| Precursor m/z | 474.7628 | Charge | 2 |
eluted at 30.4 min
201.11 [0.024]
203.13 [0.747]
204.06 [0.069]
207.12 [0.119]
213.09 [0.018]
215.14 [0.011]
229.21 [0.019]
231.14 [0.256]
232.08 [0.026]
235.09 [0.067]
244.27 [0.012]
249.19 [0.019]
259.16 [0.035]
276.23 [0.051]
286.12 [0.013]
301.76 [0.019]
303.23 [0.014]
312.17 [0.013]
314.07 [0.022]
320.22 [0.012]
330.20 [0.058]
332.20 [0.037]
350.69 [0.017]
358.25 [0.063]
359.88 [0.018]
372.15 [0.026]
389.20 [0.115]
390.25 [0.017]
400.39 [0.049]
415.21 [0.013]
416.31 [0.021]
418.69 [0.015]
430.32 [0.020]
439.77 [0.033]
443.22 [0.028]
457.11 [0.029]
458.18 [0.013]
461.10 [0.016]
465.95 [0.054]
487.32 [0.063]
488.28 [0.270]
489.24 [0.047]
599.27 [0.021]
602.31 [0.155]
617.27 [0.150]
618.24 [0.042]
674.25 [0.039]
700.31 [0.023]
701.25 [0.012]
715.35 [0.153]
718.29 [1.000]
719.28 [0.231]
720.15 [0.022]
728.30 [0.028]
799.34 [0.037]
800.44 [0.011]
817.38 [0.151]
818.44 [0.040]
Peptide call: MVTEVLTR [high, 99%]
Modifications: none | Explained intensity: 71% | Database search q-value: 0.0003 | Protein: Cystathionine beta-lyase MetC (metC, O31632) | Observed mass: 947.511 Da
Peaks accounted for:
201.11 [0.024] unassigned
203.13 [0.747] a2
204.06 [0.069] unassigned
207.12 [0.119] unassigned
213.09 [0.018] unassigned
215.14 [0.011] unassigned
229.21 [0.019] unassigned
231.14 [0.256] b2
232.08 [0.026] unassigned
235.09 [0.067] unassigned
244.27 [0.012] unassigned
249.19 [0.019] unassigned
259.16 [0.035] y2-NH3
276.23 [0.051] y2
286.12 [0.013] unassigned
301.76 [0.019] unassigned
303.23 [0.014] unassigned
312.17 [0.013] unassigned
314.07 [0.022] b3-H2O
320.22 [0.012] unassigned
330.20 [0.058] unassigned
332.20 [0.037] b3
350.69 [0.017] unassigned
358.25 [0.063] unassigned
359.88 [0.018] unassigned
372.15 [0.026] y3-NH3
389.20 [0.115] y3
390.25 [0.017] y3+i
400.39 [0.049] unassigned
415.21 [0.013] unassigned
416.31 [0.021] unassigned
418.69 [0.015] unassigned
430.32 [0.020] unassigned
439.77 [0.033] unassigned
443.22 [0.028] b4-H2O
457.11 [0.029] unassigned
458.18 [0.013] unassigned
461.10 [0.016] unassigned
465.95 [0.054] unassigned
487.32 [0.063] unassigned
488.28 [0.270] y4
489.24 [0.047] y4+i
599.27 [0.021] y5-H2O
602.31 [0.155] unassigned
617.27 [0.150] y5
618.24 [0.042] y5+i
674.25 [0.039] unassigned
700.31 [0.023] y6-H2O
701.25 [0.012] unassigned
715.35 [0.153] unassigned
718.29 [1.000] y6
719.28 [0.231] y6+i
720.15 [0.022] unassigned
728.30 [0.028] unassigned
799.34 [0.037] y7-H2O
800.44 [0.011] unassigned
817.38 [0.151] y7
818.44 [0.040] y7+i

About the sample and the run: The origin of the sample is Bacillus subtilis subsp. subtilis NCIB 3610 = ATCC 6051 = DSM 10. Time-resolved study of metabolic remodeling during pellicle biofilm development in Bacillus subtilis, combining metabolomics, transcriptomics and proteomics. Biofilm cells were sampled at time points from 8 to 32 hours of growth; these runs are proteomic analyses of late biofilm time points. Sample conditions: strain: NCIB 3610; material: pellicle biofilm cells; time: 28 h. Protein digestion was performed with trypsin. The fragmentation method was HCD. Low-resolution MS/MS; allow 0.5 m/z on fragment masses.